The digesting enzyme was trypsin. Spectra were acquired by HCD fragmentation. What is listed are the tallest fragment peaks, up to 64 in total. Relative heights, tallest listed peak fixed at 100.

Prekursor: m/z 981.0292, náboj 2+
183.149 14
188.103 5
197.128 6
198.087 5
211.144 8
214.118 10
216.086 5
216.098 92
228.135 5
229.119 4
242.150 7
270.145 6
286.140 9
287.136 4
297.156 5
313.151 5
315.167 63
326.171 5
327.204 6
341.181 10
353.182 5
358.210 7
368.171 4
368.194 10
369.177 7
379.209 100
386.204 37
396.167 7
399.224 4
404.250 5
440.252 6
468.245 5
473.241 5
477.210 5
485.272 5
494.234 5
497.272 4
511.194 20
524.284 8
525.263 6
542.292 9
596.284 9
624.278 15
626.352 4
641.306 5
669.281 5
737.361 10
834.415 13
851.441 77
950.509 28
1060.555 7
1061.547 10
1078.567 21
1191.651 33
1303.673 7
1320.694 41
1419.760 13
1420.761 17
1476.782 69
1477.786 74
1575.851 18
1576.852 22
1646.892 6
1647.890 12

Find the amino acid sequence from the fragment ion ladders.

For precursor m/z 981.0292 and charge 2+: neutral mass 1960.044 Da.

The y ions, taken from the C-terminus, build up from water plus a proton (19.018):
y(n) 379.209: +360.191 = unidentified residues
y(n) 494.234: +115.025 = D
y(n) 641.306: +147.072 = F
y(n) 851.441: +210.135 = a gap that may be L/I + P (this step gives no order)
y(n) 950.509: +99.068 = V
y(n) 1078.567: +128.058 = Q
y(n) 1191.651: +113.084 = L/I
y(n) 1320.694: +129.043 = E
y(n) 1419.760: +99.066 = V
y(n) 1476.782: +57.022 = G
y(n) 1575.851: +99.069 = V
y(n) 1646.892: +71.041 = A
Mass difference, last y ion to MH+: 314.16 = a gap that may be K + W (this step gives no order)

The b-ion series, read from the N-terminus, with a start of 1.007 (one proton):
b2 216.098: +215.091 = a gap that may be N + T, or Q + S (this step gives no order)
b3 315.167: +99.069 = V
b4 386.204: +71.037 = A
b5 485.272: +99.068 = V
b6 542.292: +57.020 = G

Reading, N- to C-terminus: [215.091]VAVGVELQV[210.135]FD[360.191] (unresolved stretches are given as masses). Leu and Ile weigh the same, so both are written L.

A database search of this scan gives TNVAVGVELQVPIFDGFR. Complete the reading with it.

215.091 Da is TN, whose residues add up to 215.091.
210.135 Da is PI, whose residues add up to 210.137.
360.191 Da is GFR, whose residues add up to 360.191.
Peptide mass: 1960.042 Da (calculated).

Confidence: 99%
Peak assignments: 379.209 [y3], 216.098 [b2], 851.441 [y7], 1477.786 [y13 isotope], 1476.782 [y13], 315.167 [b3], 1320.694 [y11], 386.204 [b4], 1191.651 [y10], 950.509 [y8], 1576.852 [y14 isotope], 1078.567 [y9], 1575.851 [y14], 1420.761 [y12 isotope], 624.278 [y5-NH3], 183.149 [int(PI-CO)], 834.415 [y7-NH3], 1419.760 [y12], 737.361 [y6-NH3], 368.194 [b4-H2O], 214.118 [int(NV)], 1061.547 [y9-NH3], 286.140 [int(GVE)], 542.292 [b6], 211.144 [int(PI)], 524.284 [b6-H2O], 358.210 [a4], 369.177 [b4-NH3], 1060.555 [y9-H2O], 1303.673 [y11-NH3], 242.150 [int(LQ)], 327.204 [int(VAVG)], 525.263 [b6-NH3], 1646.892 [y15], 197.128 [int(VP)], 188.103 [a2], 494.234 [y4], 485.272 [b5], 297.156 [b3-H2O], 641.306 [y5], 228.135 [int(QV)], 473.241 [int(PIFD)], 198.087 [b2-H2O], 468.245 [b5-NH3], 477.210 [y4-NH3], 229.119 [int(VE)], 399.224 [int(GVEL)]